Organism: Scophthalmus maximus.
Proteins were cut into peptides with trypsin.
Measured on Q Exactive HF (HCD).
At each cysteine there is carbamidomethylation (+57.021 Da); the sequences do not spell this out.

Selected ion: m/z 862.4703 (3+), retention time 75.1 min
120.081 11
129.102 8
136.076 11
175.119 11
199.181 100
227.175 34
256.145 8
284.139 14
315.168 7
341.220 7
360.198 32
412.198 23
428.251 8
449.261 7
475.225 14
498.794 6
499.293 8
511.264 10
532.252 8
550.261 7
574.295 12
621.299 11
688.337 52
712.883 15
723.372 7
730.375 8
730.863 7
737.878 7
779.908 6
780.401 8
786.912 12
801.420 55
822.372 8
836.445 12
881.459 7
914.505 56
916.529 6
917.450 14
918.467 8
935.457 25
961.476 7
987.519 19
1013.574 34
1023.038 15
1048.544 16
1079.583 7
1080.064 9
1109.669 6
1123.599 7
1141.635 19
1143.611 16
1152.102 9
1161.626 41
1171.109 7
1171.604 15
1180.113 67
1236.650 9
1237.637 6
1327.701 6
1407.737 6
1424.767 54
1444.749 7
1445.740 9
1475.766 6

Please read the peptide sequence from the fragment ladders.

The precursor at m/z 862.4703 with charge 3+ has a neutral mass of 2584.389 Da.

y series (read from the C-terminus; start 19.018, water plus a proton):
y1 175.119: +156.101 = R
y3 360.198: +185.079 = a gap (could be A + N, or G + Q, in either order)
y4 475.225: +115.027 = D
y5 574.295: +99.070 = V
y6 688.337: +114.042 = N
y7 801.420: +113.083 = L/I
y8 914.505: +113.085 = L/I
y9 1013.574: +99.069 = V
y10 1141.635: +128.061 = Q
y11 1327.701: +186.066 = W
y12 1424.767: +97.066 = P
Going from the last y ion to the whole peptide (MH+): 1160.63 = unidentified residues

We read the b series from the N-terminus, starting from a proton (1.007):
b2 227.175: +226.168 = maybe L/I + L/I
b? 341.220: +114.045 = maybe N, or G + G
b? 428.251: +87.031 = S
b? 1048.544: +620.293 = unidentified residues
b? 1161.626: +113.082 = L/I
b? 1444.749: +283.123 = a gap (could be P + W, in either order)

That gives <226.168><114.045>S<620.293>LPWQVLLNVD<185.079>R; these steps do not settle the rest. L is written for L/I.

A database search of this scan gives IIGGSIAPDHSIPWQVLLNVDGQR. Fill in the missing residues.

226.168 Da is II, whose residues add up to 226.168.
114.045 Da is GG, whose residues add up to 114.043.
620.293 Da is IAPDHS, whose residues add up to 620.292.
185.079 Da is GQ, whose residues add up to 185.080.
Whole peptide: calculated 2584.376 Da, measured 2584.389.

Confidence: 0.99
Ions assigned: 175.119 (y1) | 199.181 (a2) | 227.175 (b2) | 256.145 (internal PW-CO) | 284.139 (internal PW) | 315.168 (internal IGGS) | 341.220 (b4) | 360.198 (y3) | 412.198 (internal PWQ) | 428.251 (b5) | 475.225 (y4) | 511.264 (internal PWQV) | 550.261 (internal PDHSI) | 574.295 (y5) | 688.337 (y6) | 712.883 (y12^2) | 786.912 (b15^2) | 801.420 (y7) | 836.445 (b16^2) | 914.505 (y8) | 987.519 (y17^2) | 1013.574 (y9) | 1023.038 (y18^2) | 1048.544 (b11) | 1079.583 (y19^2) | 1141.635 (y10) | 1143.611 (b12-H2O) | 1161.626 (b12) | 1171.109 (y22-H2O^2) | 1171.604 (y22-NH3^2) | 1180.113 (y22^2) | 1236.650 (y23^2) | 1327.701 (y11) | 1407.737 (y12-NH3) | 1424.767 (y12) | 1444.749 (b14) | 1445.740 (b14 iso1)